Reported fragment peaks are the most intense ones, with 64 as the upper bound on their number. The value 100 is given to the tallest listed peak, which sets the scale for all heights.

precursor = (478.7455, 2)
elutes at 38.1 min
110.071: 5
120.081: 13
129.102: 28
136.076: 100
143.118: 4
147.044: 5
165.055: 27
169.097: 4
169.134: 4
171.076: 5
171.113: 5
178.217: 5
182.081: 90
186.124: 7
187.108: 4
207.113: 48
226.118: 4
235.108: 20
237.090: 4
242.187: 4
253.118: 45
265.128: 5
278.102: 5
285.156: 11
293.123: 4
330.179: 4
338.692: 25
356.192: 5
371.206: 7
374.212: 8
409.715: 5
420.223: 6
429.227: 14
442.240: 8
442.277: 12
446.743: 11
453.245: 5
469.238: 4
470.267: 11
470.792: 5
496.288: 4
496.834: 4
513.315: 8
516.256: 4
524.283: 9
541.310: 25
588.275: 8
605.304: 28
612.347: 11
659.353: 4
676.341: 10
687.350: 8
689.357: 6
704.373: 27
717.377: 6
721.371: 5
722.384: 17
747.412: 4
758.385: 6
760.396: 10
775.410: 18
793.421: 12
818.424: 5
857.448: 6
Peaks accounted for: 182.081: y1 +Y, 253.118: y2 +A, 722.384: y7, 793.421: y8 +A, 235.108: b2 +YA, 420.223: b4 +GK, 605.304: b6 +NA, 704.373: b7 +V, 775.410: b8 +A, 516.256: b5-H2O, 588.275: b6-NH3, 687.350: b7-NH3, 758.385: b8-NH3, 207.113: a2, 747.412: a8, 143.118: AV-CO internal, 171.113: AV internal, 186.124: GK internal, 285.156: NAV internal, 356.192: NAVA internal, 371.206: AGKN internal, 136.076: imm. Y
Matches:
  YAGKNAVAY 0.99
PTMs: none; Molecular formula: C44H65N11O13; Bonds covered: 6 of 8; Protein match: Protein mono-ADP-ribosyltransferase PARP14 (PARP14, Q460N5); Protein's organism: Homo sapiens; Order taken from the database: G3-K4, N5-A6

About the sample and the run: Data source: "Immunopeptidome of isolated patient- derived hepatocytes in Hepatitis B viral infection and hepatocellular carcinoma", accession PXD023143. The sample was sourced from Homo sapiens. The sample: extract: HLA-I bound peptides (immunoprecipitation). The peptides were measured without protease digestion. Acquired on Orbitrap Fusion Lumos with HCD.